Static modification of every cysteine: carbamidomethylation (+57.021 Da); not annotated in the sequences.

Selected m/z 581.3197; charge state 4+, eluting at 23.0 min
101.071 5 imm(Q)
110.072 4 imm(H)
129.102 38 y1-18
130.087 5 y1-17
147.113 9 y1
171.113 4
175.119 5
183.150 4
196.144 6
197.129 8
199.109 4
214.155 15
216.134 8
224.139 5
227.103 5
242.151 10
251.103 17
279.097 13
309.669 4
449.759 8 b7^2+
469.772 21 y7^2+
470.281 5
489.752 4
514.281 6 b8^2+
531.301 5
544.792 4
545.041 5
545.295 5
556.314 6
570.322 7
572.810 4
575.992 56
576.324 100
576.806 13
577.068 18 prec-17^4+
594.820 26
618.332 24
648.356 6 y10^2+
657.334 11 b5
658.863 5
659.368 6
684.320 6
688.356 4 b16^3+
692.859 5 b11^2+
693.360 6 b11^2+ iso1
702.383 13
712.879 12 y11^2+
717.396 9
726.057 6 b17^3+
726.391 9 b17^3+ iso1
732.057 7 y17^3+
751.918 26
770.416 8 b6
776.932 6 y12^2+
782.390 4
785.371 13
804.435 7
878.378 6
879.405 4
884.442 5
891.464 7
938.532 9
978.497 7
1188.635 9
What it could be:
- KRNEELKEVEEERKQHLK, strong
Modified residues: none
Calculated monoisotopic mass: 2321.2452 Da
Matched intensity: 27%
Cleavages seen: 8 of 17
From protein: DNA repair protein RAD50 (RAD50, Q92878)
Position in protein: 1026-1043

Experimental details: organism=Homo sapiens. Recorded for this sample: extract: whole proteome; method: triplex SILAC (light/medium/heavy), basic reversed-phase fractionation, Q Exactive; silac mix: light DMSO, medium lenalidomide 1 uM, heavy lenalidomide 10 uM; fraction: 09. Enzyme: trypsin. Frag. method: HCD.